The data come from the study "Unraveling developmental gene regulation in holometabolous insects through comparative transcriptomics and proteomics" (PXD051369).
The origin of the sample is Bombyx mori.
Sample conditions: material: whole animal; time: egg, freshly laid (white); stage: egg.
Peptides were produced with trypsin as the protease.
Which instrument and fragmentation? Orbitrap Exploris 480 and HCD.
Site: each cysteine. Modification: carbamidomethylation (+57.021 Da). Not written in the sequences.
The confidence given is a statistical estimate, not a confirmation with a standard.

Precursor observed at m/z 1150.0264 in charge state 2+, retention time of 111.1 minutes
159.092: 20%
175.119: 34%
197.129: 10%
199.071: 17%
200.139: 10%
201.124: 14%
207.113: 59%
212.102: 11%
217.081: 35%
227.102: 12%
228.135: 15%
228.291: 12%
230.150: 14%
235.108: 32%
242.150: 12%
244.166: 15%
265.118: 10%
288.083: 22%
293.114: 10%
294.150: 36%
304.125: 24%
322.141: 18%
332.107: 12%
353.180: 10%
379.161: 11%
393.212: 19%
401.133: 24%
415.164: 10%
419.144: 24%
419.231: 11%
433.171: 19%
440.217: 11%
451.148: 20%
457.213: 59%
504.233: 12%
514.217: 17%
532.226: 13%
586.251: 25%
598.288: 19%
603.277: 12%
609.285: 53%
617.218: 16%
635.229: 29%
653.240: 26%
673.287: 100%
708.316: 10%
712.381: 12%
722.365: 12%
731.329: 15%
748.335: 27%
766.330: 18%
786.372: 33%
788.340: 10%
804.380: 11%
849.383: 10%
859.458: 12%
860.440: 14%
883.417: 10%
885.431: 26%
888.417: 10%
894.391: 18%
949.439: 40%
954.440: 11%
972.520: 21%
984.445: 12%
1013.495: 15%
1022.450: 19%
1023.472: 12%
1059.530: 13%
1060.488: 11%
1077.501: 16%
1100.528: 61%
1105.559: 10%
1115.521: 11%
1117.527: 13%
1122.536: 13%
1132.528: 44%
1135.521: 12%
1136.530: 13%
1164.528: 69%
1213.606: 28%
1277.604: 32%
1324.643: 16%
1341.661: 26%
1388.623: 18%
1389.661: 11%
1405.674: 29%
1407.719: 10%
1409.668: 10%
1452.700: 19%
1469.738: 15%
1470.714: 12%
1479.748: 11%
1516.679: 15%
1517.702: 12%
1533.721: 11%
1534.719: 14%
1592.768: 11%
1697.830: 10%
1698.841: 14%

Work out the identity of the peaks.
673.287 is y5; 1164.528 is y9; 1100.528 is y9-CH4SO; 207.113 is a2; 457.213 is y3; 609.285 is y5-CH4SO; 949.439 is y7; 294.150 is y2; 786.372 is y6; 235.108 is b2; 1277.604 is y10; 1405.674 is y11; 635.229 is b6-H2O; 1213.606 is y10-CH4SO; 653.240 is b6; 586.251 is y4; 304.125 is b3-H2O; 419.144 is internal SESD; 393.212 is y3-CH4SO; 433.171 is b4-H2O; 1022.450 is b9; 766.330 is b7; 894.391 is b8; 322.141 is b3; 1388.623 is y11-NH3; 1077.501 is y8; 1516.679 is y12-NH3; 1469.738 is y12-CH4SO; 1013.495 is y8-CH4SO; 230.150 is y2-CH4SO; 1534.719 is y12 isotope; 1136.530 is b10 isotope; 1117.527 is b10-H2O; 1135.521 is b10; 379.161 is internal SQY; 1533.721 is y12

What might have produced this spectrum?
* SFSESDLQQLSQYISEYM[Oxidation]K 99%